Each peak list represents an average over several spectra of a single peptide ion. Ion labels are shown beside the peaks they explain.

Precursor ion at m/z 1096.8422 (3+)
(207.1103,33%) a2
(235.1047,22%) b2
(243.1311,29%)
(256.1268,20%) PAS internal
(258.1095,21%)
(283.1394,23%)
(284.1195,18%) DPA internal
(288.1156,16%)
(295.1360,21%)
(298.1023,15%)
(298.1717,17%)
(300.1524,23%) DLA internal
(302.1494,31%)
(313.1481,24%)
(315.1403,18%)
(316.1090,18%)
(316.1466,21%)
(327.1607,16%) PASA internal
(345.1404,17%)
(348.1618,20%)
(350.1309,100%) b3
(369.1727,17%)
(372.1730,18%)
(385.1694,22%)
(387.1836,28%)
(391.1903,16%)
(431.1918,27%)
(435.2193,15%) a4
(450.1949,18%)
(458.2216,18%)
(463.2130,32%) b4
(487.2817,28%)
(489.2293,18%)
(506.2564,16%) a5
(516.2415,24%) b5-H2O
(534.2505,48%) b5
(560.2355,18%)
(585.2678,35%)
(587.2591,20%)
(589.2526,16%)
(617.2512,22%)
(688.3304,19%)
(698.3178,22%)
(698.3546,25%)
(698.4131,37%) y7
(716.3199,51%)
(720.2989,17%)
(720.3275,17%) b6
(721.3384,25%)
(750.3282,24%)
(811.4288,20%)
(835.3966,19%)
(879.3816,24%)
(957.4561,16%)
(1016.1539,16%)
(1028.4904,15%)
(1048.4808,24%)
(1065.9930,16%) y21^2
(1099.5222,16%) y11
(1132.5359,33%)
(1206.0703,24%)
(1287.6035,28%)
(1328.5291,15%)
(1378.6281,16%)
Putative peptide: SFDLAWQFYGDNVGDDVLFGDNDPASAKPK
Certainty: very likely, 90%
Mods: none; Elemental formula: C149H210N36O49; Calculated monoisotopic mass: 3287.5047 Da; Share of listed intensity explained: 30%

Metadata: The material is from Zea mays. Which fragmentation method? CID.